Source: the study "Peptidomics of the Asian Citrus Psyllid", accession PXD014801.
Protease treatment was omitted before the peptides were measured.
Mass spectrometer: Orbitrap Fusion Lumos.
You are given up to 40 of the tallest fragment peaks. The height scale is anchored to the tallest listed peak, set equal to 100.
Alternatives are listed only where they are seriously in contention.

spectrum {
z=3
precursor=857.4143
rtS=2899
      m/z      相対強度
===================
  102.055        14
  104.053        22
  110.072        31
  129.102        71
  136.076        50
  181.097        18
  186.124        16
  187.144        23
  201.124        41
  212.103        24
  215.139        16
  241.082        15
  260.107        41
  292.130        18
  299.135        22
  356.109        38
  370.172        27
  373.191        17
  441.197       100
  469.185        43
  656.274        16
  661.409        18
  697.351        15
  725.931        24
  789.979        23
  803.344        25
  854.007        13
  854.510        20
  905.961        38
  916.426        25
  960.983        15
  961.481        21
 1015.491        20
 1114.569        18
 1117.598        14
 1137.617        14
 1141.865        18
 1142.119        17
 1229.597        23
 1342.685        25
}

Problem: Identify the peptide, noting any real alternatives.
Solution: (pyro)-QEDIYQPNSAVLDVVIFHRDDN
Confidence: 99%
Not ruled out: none close

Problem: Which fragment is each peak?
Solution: 260.107: y4 2+, 656.274: y5, 803.344: y6, 916.426: y7, 1015.491: y8, 1114.569: y9, 1229.597: y10, 1342.685: y11, 905.961: y16 2+, 241.082: b2, 356.109: b3, 469.185: b4, 960.983: y17-H2O 2+, 961.481: y17-NH3 2+, 441.197: a4, 212.103: internal-PN, 292.130: internal-YQ, 299.135: internal-PNS, 370.172: internal-PNSA, 102.055: imm. E, 110.072: imm. H, 136.076: imm. Y

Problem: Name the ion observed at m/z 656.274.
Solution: m/z 656.274, ion y5, the last 5 residues (HRDDN), charge 1+.

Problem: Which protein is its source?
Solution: Allergen Cr-PI (LOC103514781, A0A1S4EI64), residues 992 to 1013.